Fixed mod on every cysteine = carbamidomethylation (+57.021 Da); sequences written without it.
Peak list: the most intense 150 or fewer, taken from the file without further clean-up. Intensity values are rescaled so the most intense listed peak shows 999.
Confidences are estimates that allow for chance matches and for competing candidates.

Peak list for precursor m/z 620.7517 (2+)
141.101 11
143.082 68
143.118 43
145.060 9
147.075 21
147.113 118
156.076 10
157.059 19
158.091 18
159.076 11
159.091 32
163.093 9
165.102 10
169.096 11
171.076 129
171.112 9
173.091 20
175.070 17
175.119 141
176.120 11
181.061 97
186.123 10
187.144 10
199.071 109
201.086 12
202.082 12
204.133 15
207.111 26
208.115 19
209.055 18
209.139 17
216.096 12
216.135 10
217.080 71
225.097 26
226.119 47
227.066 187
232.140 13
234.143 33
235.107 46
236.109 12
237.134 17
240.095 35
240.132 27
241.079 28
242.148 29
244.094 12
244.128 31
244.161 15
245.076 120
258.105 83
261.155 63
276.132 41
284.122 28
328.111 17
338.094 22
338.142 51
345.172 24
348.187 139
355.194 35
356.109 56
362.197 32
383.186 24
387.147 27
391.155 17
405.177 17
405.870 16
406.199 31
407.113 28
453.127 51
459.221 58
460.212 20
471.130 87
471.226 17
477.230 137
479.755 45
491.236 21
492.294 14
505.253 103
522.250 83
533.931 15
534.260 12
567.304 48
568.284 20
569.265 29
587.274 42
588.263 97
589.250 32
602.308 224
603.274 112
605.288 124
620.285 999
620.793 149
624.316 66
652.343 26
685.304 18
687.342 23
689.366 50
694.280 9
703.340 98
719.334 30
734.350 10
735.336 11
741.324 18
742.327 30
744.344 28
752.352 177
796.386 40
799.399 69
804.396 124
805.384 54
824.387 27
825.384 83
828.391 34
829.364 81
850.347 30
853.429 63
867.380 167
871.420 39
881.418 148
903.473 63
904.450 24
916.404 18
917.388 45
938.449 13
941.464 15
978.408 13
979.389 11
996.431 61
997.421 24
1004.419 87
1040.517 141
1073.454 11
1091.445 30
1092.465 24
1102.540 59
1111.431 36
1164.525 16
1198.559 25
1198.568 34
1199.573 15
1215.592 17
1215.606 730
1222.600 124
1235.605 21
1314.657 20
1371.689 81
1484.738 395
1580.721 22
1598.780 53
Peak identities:
m/z 147.113: y1 +K
m/z 261.155: y2 +N
m/z 348.187: y3 +S
m/z 477.230: y4 +E
m/z 605.288: y5 +Q
m/z 752.352: y6 +F
m/z 867.380: y7 +D
m/z 996.431: y8 +E
m/z 245.076: b2 +ED
m/z 244.128: y2-17
m/z 459.221: y4-18
m/z 587.274: y5-18
m/z 588.263: y5-17
m/z 734.350: y6-18
m/z 735.336: y6-17
m/z 978.408: y8-18
m/z 227.066: b2-18
m/z 356.109: b3-18
m/z 471.130: b4-18
m/z 217.080: a2
m/z 405.177: int(FQE)
Matches:
1. EDEDFQESNK (0.99)
Precursor mass error: -0.2 ppm
Explained intensity: 20%
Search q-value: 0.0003
Organism: Homo sapiens
Precursor neutral mass: 1239.489 Da
Residues whose order the peaks leave open: E1-D2

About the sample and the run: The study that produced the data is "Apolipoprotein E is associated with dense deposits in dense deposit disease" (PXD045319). The sample comes from Homo sapiens. Proteins were cut into peptides with trypsin.